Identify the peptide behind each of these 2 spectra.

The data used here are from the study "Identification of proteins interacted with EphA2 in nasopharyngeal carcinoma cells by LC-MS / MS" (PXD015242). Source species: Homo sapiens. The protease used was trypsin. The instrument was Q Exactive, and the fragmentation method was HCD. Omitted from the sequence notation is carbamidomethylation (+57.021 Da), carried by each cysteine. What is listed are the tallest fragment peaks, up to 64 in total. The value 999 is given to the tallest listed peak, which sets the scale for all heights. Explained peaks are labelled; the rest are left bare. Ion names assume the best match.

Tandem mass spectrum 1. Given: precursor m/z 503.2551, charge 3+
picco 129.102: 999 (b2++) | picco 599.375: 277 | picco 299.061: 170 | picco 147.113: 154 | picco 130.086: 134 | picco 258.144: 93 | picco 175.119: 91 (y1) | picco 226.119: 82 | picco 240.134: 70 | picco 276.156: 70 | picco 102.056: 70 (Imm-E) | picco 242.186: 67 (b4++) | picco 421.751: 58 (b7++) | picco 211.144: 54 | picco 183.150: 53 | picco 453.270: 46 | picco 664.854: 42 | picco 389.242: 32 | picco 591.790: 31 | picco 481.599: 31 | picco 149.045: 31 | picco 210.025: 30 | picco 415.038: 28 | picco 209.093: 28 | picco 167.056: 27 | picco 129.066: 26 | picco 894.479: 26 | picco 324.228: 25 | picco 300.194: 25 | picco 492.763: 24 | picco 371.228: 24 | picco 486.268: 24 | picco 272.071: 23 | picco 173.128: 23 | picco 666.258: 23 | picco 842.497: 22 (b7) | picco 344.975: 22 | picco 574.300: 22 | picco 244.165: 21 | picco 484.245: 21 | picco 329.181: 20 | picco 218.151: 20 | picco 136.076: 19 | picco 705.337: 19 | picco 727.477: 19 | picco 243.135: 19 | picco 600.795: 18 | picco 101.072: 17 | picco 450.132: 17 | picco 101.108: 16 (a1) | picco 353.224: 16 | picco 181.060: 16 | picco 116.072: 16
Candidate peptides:
1. KKIIETENMMDR	90%
Monoisotopic mass: 1506.7534 Da
Organism: Homo sapiens

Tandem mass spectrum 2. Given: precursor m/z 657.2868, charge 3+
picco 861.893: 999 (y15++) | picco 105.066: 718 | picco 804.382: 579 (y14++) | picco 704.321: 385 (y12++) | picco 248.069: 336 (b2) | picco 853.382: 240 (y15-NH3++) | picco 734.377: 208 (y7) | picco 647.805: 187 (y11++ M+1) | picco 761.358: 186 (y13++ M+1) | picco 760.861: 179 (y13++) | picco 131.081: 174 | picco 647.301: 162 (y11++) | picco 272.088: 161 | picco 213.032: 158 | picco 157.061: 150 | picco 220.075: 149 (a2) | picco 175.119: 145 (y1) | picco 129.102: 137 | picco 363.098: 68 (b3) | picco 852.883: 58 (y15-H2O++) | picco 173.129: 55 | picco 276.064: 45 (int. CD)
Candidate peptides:
1. SCDSLNNRCEGSSVQTR	90%
Monoisotopic mass: 1968.8378 Da
Organism: Homo sapiens